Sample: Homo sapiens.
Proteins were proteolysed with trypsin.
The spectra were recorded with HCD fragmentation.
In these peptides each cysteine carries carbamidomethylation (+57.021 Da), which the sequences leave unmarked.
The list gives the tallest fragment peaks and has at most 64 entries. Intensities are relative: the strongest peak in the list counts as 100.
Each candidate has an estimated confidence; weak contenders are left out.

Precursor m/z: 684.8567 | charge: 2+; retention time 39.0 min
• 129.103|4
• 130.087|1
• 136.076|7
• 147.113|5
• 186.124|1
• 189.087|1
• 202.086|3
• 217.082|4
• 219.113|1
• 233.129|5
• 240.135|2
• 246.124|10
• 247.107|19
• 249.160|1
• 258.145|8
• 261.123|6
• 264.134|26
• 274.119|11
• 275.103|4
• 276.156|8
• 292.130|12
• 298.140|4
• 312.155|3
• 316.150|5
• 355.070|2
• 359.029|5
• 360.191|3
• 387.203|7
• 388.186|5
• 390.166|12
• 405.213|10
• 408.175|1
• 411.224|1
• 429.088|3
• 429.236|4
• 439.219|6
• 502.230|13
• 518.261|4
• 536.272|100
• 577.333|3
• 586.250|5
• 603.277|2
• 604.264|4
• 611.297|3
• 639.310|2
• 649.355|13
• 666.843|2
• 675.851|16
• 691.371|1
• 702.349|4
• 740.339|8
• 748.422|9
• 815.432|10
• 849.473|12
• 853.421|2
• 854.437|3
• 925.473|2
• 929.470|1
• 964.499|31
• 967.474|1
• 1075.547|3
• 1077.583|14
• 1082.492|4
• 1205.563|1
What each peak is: [(147.113, "y1 +K"), (276.156, "y2 +E"), (439.219, "y3 +Y"), (536.272, "y4 +P"), (649.355, "y5 +I"), (748.422, "y6 +V"), (849.473, "y7 +T"), (964.499, "y8 +N[Deamidated]"), (1077.583, "y9 +L"), (292.130, "b2 +QY"), (405.213, "b3 +L"), (129.103, "y1-H2O"), (130.087, "y1-NH3"), (258.145, "y2-H2O"), (518.261, "y4-H2O"), (274.119, "b2-H2O"), (275.103, "b2-NH3"), (387.203, "b3-H2O"), (388.186, "b3-NH3"), (502.230, "b4-H2O"), (603.277, "b5-H2O"), (604.264, "b5-NH3"), (702.349, "b6-H2O"), (815.432, "b7-H2O"), (1075.547, "b9-H2O"), (1205.563, "b10-NH3"), (264.134, "a2"), (675.851, "p-H2O^2"), (189.087, "internal N[Deamidated]T-CO"), (217.082, "internal N[Deamidated]T"), (233.129, "internal PY-CO"), (261.123, "internal PY"), (298.140, "internal N[Deamidated]TV-H2O"), (316.150, "internal N[Deamidated]TV"), (390.166, "internal PYE"), (429.236, "internal LN[Deamidated]TV"), (136.076, "immonium Y")]
Ranked matches:
1. QYLN[Deamidated]TVIPYEK	99%
Mods: deamidation on N4
Monoisotopic mass: 1367.6973 Da
Error: +1.1 ppm
Bonds covered: 9 of 10
From protein: Fasciculation and elongation protein zeta-1 (FEZ1, Q99689)
Position in protein: 340-350
Protein's organism: Homo sapiens
Order taken from the database: Q1-Y2